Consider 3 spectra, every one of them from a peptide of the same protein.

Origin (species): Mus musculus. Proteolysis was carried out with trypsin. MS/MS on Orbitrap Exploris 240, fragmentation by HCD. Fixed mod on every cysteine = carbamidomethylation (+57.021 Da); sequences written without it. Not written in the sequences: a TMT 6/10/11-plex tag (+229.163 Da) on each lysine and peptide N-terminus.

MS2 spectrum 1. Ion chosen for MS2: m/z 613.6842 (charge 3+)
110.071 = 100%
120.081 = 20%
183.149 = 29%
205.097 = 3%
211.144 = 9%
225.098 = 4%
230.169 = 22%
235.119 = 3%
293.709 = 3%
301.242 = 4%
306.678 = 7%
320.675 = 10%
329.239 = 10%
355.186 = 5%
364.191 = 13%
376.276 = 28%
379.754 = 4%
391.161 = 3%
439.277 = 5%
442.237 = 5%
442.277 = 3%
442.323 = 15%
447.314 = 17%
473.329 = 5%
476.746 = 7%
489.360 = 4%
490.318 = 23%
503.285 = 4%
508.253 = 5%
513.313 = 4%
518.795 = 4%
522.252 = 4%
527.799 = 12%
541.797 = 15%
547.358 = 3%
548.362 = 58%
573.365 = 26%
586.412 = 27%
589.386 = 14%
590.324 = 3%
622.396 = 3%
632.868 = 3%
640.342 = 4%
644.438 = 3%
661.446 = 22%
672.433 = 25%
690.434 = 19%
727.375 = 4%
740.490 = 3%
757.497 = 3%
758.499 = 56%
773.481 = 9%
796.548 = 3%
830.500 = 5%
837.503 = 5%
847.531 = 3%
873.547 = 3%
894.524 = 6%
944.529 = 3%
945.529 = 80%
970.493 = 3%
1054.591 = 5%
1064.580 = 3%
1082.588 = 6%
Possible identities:
* CLHSVGCPLPLK, 99%
Marked peaks: imm(H) = 110.071; tag ion = 230.169; y3^2+ = 293.709; b3^2+ = 320.675; b4-H2O^2+ = 355.186; b4^2+ = 364.191; y1 = 376.276; b6^2+ = 442.237; y2 = 489.360; b2 = 503.285; b7^2+ = 522.252; y3 = 586.412; b3 = 640.342; b4 = 727.375; y5 = 796.548

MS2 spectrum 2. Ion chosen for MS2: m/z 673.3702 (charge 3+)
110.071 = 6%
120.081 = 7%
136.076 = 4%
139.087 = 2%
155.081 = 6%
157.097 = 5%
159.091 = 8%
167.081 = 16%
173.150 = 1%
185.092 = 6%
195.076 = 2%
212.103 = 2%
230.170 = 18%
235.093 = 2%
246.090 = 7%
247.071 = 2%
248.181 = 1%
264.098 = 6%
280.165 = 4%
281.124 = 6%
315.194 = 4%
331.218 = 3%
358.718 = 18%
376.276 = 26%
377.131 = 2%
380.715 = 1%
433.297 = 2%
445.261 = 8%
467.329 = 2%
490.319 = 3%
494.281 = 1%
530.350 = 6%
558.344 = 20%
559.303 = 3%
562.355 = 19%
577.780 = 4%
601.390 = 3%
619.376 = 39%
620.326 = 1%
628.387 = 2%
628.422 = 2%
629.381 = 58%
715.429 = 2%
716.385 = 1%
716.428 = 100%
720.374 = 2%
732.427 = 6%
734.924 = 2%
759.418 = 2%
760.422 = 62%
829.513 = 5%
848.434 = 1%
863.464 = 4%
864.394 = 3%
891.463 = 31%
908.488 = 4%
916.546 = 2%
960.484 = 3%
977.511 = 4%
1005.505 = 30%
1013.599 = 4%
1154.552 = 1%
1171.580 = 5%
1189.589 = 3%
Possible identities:
* TNLAMMNPSLPGWK, 99%
Marked peaks: int. PG = 155.081; int. PS-CO = 157.097; imm(W) = 159.091; int. PS-H2O = 167.081; int. PS = 185.092; int. NP = 212.103; tag ion = 230.170; int. MN = 246.090; b1 = 331.218; y4^2+ = 358.718; y1 = 376.276; int. MMN = 377.131; b2 = 445.261; a3 = 530.350; b3 = 558.344; y2 = 562.355; a4 = 601.390; y3 = 619.376; b4 = 629.381; y4 = 716.428; a5 = 732.427; b5 = 760.422; y5 = 829.513; a6 = 863.464; b6 = 891.463; y6 = 916.546; a7 = 977.511; b7 = 1005.505; y7 = 1013.599; b9-H2O = 1171.580; b9 = 1189.589

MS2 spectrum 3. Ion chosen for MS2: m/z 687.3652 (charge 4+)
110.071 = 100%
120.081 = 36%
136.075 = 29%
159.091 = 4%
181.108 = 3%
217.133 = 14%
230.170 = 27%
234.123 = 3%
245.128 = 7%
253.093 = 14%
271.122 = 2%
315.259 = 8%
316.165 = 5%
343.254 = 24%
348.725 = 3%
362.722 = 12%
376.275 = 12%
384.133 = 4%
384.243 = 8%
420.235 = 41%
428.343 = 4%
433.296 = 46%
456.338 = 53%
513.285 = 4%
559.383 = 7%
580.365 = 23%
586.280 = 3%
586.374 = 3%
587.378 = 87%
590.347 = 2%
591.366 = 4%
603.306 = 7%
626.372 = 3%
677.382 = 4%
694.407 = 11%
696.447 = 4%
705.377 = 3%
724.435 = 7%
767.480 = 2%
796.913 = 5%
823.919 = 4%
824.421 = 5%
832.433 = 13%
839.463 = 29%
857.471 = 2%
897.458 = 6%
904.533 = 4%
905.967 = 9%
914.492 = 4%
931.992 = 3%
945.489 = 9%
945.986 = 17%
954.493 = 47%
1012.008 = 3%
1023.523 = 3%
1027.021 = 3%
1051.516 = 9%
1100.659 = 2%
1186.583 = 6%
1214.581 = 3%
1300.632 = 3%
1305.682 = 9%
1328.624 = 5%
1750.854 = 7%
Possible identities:
* IIMHDPFAMRPFFGYNFGK, 99%
Marked peaks: imm(H) = 110.071; imm(F) = 120.081; imm(Y) = 136.075; int. PF-CO = 217.133; tag ion = 230.170; int. PF = 245.128; int. HD = 253.093; a1 = 315.259; int. PFA = 316.165; b1 = 343.254; b4^2+ = 362.722; y1 = 376.275; int. MHD = 384.133; b5^2+ = 420.235; a2 = 428.343; y2 = 433.296; b2 = 456.338; a3 = 559.383; y3 = 580.365; b3 = 587.378; int. PFAMR = 603.306; y4-NH3 = 677.382; y4 = 694.407; b4 = 724.435; y11^2+ = 796.913; y12-NH3^2+ = 823.919; y12-NH3^2+ isotope = 824.421; y12^2+ = 832.433; b5 = 839.463; y5 = 857.471; y6-NH3 = 897.458; y13^2+ = 905.967; y6 = 914.492; b14^2+ = 945.489; y14-NH3^2+ = 945.986; y14^2+ = 954.493; y15^2+ = 1012.008; b15^2+ = 1027.021; y9 = 1305.682

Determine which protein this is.
Phosphoenolpyruvate carboxykinase, cytosolic [GTP] (Pck1, Q9Z2V4).

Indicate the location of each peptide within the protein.
CLHSVGCPLPLK (192-203), TNLAMMNPSLPGWK (291-304), IIMHDPFAMRPFFGYNFGK (474-492).

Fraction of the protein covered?
They account for 45 of the protein's 622 residues (7%).